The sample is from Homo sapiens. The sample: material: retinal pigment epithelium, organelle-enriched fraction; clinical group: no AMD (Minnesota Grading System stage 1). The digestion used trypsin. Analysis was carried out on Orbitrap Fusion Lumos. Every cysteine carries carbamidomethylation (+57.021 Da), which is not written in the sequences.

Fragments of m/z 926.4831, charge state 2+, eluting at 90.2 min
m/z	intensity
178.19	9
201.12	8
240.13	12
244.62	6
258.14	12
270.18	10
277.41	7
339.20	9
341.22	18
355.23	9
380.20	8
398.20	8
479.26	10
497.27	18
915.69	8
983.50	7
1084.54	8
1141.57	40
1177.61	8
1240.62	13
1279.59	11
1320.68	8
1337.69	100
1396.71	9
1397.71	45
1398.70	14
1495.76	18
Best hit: VGTVGTPVGTITLSCAYR, probability 0.90
Modifications: only the fixed ones
Elemental formula: C80H134N22O26S
Protein: Autophagy-related protein 13 (ATG13, O75143)
Position in protein: 173-190
Species: Homo sapiens
Observed mass: 1850.952 Da
Residues the ladder does not order: V1-T3, G5-T6, I11-R18
Peaks accounted for: 201.12 (int(TV)); 240.13 (b3-H2O); 258.14 (b3); 339.20 (b4-H2O); 497.27 (b6-H2O); 983.50 (y8); 1084.54 (y9); 1141.57 (y10); 1240.62 (y11); 1320.68 (y12-NH3); 1337.69 (y12); 1495.76 (y14)